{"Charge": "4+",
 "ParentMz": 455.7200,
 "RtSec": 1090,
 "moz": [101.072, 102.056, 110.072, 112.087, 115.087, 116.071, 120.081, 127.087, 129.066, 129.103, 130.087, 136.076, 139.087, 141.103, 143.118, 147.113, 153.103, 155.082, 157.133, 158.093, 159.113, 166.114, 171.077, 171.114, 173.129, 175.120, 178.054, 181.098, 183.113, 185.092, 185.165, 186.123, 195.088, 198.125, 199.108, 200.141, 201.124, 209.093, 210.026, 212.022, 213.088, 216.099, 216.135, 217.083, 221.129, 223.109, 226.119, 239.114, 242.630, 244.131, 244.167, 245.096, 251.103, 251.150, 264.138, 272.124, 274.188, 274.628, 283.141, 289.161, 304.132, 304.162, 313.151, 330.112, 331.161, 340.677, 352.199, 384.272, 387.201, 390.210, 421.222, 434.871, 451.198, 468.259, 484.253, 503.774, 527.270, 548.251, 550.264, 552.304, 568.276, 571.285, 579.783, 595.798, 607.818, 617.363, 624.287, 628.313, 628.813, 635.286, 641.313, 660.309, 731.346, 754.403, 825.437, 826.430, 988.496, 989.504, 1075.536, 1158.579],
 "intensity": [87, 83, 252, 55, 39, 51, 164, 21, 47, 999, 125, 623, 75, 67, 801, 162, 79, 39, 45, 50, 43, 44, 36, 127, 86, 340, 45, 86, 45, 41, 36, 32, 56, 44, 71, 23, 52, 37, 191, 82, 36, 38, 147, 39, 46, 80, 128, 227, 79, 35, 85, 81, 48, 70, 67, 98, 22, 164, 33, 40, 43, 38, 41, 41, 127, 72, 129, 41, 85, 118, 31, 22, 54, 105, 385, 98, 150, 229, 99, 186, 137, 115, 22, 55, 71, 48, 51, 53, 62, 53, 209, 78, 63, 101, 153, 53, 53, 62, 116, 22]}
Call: AVSKDPM[+15.9949]SYALNHTNR, 90%
Elemental formula: C76H122N24O26S
Mass error: -9.5 ppm
Intensity explained: 36%
From protein: Cilia- and flagella-associated protein 61 (CFAP61, Q8NHU2)
Precursor neutral mass: 1818.851 Da
Assignments: 143.118 a2 | 136.076 imm. Y | 175.120 y1 | 110.072 imm. H | 641.313 y5 | 825.437 y7 | 527.270 y4 | 331.161 internal SKD | 171.114 b2 | 390.210 y3 | 1075.536 y9 | 754.403 y6 | 153.103 b2-H2O | 660.309 y11^2 | 264.138 y4^2 | 628.813 y11-CH4SO^2 13C | 989.504 y8 13C | 112.087 imm. R-NH3 | 628.313 y11-CH4SO^2 | 988.496 y8 | 624.287 y5-NH3 | 158.093 y1-NH3 | 313.151 internal SKD-H2O | 289.161 y2

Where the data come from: The sample is from Homo sapiens. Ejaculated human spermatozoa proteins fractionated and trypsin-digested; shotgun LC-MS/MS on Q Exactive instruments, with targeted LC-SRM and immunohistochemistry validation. Recorded for this sample: material: ejaculated spermatozoa. The enzyme used for digestion was trypsin. The method of fragmentation was HCD.